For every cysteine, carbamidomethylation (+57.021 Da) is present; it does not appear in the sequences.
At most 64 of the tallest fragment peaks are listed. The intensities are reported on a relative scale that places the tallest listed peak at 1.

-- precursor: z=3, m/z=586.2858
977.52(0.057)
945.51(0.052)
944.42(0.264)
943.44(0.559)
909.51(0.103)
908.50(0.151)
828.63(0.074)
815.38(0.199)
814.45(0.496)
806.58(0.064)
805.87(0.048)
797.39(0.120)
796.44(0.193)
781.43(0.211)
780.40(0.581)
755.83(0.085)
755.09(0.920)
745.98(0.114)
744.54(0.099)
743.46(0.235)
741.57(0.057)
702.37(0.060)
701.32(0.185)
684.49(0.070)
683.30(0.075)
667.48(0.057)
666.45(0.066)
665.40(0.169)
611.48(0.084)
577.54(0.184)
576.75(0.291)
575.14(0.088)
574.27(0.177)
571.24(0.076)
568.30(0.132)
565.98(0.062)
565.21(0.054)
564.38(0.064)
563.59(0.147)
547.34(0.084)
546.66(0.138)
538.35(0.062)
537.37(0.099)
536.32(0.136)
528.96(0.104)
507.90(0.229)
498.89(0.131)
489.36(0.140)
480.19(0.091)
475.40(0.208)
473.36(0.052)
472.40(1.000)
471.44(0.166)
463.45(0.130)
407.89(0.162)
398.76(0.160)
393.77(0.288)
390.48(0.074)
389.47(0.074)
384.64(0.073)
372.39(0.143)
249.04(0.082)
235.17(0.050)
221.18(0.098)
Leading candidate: TFVHESIYDEFLEK (confidence 0.99)
Modified residues: none
Calculated mass: 1755.8356 Da
Precursor error: +0.0 ppm
Share of listed intensity explained: 59%
Bond coverage: 9 of 13
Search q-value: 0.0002
Observed mass: 1755.836 Da
Order not shown by the fragments: V3-S6, F11-L12
Fragment ions: {"221.18": "a2", "249.04": "b2", "398.76": "b7-H2O++", "407.89": "b7++", "472.40": "y7++", "489.36": "b8++", "528.96": "y8++", "536.32": "y4", "611.48": "b10++", "665.40": "y5", "666.45": "y5 M+1", "683.30": "b6-H2O", "701.32": "b6", "702.37": "b6 M+1", "741.57": "b12++", "755.09": "y12++", "780.40": "y6", "781.43": "y6 M+1", "796.44": "b7-H2O", "797.39": "b7-H2O M+1", "805.87": "b13++", "814.45": "b7", "815.38": "b7 M+1", "828.63": "y13++", "943.44": "y7", "944.42": "y7 M+1", "977.52": "b8"}

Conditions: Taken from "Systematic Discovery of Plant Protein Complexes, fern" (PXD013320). The sample is from Ceratopteris richardii. Sample details: run type: fraction series; material: frond extract; extract: native extract, size exclusion chromatography. Digestion protease: trypsin. Source instrument: Orbitrap Fusion. MS2 resolution: low (0.5 m/z tolerance).